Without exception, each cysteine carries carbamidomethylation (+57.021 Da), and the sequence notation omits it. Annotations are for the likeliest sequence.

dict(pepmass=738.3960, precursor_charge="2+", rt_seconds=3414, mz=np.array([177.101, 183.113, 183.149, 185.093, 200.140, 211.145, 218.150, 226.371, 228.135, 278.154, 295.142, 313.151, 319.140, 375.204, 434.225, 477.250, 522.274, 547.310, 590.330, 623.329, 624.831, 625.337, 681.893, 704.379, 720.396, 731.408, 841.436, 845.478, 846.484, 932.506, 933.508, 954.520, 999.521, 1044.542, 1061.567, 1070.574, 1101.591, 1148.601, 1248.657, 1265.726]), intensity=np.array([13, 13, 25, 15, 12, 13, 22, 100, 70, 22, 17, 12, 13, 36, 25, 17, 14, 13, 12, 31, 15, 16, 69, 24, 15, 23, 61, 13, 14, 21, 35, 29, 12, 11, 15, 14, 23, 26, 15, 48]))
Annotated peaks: 228.14 is b2; 841.44 is y7; 375.20 is b3; 954.52 is y8; 704.38 is y6; 1101.59 is y9; 278.15 is y2; 477.25 is y4; 625.34 is y10++ M+1; 1248.66 is y10; 624.83 is y10++; 522.27 is b4; 1070.57 is b9; 200.14 is a2; 590.33 is y5
Shortlist:
- LNFFIHNLAQMK 99%
Elemental formula: C69H106N18O16S; Theoretical neutral mass: 1474.7755 Da; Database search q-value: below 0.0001; Protein's organism: Homo sapiens; Precursor neutral mass: 1474.777 Da; Residues the ladder does not order: L1-N2, M11-K12

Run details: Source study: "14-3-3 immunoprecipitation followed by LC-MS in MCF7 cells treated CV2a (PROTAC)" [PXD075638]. The biological source of the sample is Homo sapiens. Digestion enzyme: trypsin. The instrument in this experiment was Orbitrap Exploris 480; ions were fragmented by HCD.